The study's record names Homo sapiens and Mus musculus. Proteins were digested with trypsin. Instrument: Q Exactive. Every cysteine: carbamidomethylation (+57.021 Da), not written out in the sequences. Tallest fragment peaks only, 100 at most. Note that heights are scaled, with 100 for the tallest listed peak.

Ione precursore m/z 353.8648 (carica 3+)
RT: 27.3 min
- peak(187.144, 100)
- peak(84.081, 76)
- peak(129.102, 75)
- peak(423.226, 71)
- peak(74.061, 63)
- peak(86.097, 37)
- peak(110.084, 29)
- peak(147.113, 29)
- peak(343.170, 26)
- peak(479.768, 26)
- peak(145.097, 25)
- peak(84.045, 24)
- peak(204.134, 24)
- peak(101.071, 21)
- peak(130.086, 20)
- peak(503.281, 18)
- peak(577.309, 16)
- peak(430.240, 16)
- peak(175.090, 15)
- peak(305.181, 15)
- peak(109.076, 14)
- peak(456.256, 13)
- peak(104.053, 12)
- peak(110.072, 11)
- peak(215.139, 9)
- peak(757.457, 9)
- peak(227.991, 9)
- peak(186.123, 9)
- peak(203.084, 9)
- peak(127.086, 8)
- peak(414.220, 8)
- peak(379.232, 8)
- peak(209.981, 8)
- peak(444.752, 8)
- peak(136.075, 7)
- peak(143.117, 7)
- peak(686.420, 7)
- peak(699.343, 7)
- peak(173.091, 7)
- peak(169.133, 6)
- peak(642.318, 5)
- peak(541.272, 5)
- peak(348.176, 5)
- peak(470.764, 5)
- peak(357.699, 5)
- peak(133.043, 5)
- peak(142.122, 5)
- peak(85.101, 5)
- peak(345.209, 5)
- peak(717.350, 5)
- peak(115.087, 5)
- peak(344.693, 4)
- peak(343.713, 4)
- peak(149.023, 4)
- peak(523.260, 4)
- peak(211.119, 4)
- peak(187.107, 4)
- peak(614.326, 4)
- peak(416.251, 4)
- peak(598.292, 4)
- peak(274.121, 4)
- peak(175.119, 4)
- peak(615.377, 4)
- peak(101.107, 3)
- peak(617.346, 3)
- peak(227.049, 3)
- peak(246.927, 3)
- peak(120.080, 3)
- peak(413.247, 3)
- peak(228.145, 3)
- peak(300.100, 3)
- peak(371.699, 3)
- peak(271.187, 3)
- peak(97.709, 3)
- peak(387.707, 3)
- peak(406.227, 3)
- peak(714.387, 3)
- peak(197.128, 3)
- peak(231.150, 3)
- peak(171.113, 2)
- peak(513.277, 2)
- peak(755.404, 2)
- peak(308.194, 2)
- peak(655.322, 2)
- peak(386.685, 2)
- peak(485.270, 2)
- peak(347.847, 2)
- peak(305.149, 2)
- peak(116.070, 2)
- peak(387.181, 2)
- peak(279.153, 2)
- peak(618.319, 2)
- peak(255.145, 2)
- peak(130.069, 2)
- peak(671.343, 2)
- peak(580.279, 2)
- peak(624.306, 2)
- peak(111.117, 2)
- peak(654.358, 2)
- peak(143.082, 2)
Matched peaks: y(1) +K (147.113); y(1)^2+ (74.061); y(2) +G (204.134); y(3) +T (305.181); y(4) +T (406.227); y(5) +P (503.281); y(7)^2+ +RD (387.707); y(8)^2+ +A (423.226); y(9)^2+ +L (479.768); b(2) +TL (215.139); b(5)^2+ +ARD (279.153); b(6) +P (654.358); b(7) +T (755.404); y(1)-18 (129.102); y(1)-17 (130.086); y(2)-18 (186.123); y(2)-17 (187.107); y(5)-18 (485.270); y(8)-18^2+ (414.220); y(9)-18^2+ (470.764); b(2)-18 (197.128); a(2) (187.144); internal AR (228.145); internal ARD (343.170); internal LARD (456.256); imm K-17 (84.081); imm L/I (86.097); imm K (101.107)
ID: TLARDPTTGK
Reliability: almost certain, 99%
Competing matches: none
Modified residues: none
Theoretical neutral mass: 1058.5720 Da
Neutral mass: 1058.573 Da
Order not shown by the fragments: R4-D5